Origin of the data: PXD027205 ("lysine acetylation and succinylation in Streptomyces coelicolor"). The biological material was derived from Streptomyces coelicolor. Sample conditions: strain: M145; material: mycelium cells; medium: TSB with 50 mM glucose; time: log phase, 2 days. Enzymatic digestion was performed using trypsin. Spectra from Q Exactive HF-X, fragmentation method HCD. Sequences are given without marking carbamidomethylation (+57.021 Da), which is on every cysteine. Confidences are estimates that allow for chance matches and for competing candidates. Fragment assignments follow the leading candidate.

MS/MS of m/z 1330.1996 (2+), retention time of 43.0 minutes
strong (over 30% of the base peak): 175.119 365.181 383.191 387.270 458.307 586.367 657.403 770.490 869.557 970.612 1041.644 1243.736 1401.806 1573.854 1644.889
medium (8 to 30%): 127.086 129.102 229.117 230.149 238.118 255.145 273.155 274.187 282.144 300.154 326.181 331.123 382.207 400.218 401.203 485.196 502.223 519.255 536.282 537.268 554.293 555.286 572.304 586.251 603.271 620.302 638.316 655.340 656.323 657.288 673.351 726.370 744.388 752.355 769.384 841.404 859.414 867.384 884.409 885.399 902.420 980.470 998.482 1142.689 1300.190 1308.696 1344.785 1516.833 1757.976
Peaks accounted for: 175.119 is y1 | 274.187 is y2 | 387.270 is y3 | 458.307 is y4 | 586.367 is y5 | 657.403 is y6 | 770.490 is y7 | 869.557 is y8 | 970.612 is y9 | 1041.644 is y10 | 1142.689 is y11 | 1243.736 is y12 | 1344.785 is y13 | 1401.806 is y14 | 1516.833 is y15 | 1573.854 is y16 | 1644.889 is y17 | 1757.976 is y18 | 229.117 is b2 | 300.154 is b3 | 401.203 is b4 | 572.304 is b5 | 673.351 is b6 | 902.420 is b8 | 282.144 is b3-18 | 383.191 is b4-18 | 554.293 is b5-18 | 655.340 is b6-18 | 656.323 is b6-17 | 769.384 is b7-18 | 884.409 is b8-18 | 885.399 is b8-17 | 998.482 is b9-17 | 255.145 is int. TK(carb)-18 | 273.155 is int. TK(carb) | 331.123 is int. TND | 502.223 is int. K(carb)TND
Top hit: EVATK(carb)TNDIAGDGTTTATVLAQALVR
Conf.: 90%
Mods: carbamylation on K5
Mass error: +0.8 ppm
Explained intensity: 75%
Bond coverage: 23 of 25
Neutral mass: 2658.385 Da